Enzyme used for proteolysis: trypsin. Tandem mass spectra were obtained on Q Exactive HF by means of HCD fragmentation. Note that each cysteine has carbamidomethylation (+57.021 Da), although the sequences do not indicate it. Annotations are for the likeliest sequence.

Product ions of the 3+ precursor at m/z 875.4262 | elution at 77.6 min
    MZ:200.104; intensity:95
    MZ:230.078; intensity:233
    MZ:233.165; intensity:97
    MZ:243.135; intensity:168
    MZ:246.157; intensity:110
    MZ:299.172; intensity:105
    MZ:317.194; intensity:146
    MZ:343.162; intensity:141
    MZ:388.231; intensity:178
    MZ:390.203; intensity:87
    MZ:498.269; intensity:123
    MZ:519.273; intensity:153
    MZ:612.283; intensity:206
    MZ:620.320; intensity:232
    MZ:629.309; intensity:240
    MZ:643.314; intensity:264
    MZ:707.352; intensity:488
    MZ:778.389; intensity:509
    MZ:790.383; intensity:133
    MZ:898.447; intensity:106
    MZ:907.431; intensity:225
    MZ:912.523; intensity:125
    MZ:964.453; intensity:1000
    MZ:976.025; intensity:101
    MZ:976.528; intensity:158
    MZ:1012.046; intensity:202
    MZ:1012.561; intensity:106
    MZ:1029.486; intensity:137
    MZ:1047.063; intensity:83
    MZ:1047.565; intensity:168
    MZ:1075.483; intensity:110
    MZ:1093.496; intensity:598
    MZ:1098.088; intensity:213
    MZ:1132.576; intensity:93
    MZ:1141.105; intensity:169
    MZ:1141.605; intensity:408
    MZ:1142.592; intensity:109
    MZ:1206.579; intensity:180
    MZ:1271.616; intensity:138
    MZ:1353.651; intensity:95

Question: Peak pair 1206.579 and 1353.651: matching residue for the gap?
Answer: They sit 147.072 apart, and that matches phenylalanine (F) (residue mass 147.068).

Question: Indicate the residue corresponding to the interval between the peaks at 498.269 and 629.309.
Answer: The gap amounts to 131.040; the matching residue is methionine (M) at residue mass 131.040.

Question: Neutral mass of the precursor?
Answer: From (m/z − 1.00728) × 3 we get 2623.257 Da.

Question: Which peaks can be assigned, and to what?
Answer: 246.157 (y2 +AR), 317.194 (y3 +A), 388.231 (y4 +A), 519.273 (y5 +M), 620.320 (y6 +T), 707.352 (y7 +S), 778.389 (y8 +A), 907.431 (y9 +E), 964.453 (y10 +G), 1093.496 (y11 +E), 1206.579 (y12 +L), 1353.651 (y13 +F), 299.172 (b3 +LAN), 498.269 (b5 +AQ), 629.309 (b6 +M), 898.447 (b9 +PAT), 1029.486 (b10 +M), 1271.616 (b12 +LE), 1075.483 (y11-H2O), 612.283 (b6-NH3), 200.104 (int AQ), 243.135 (int LE), 390.203 (int LEF), 643.314 (int PATMLE)

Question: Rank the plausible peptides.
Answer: LANAQMPATMLEFLEGEASTMAAAR 99%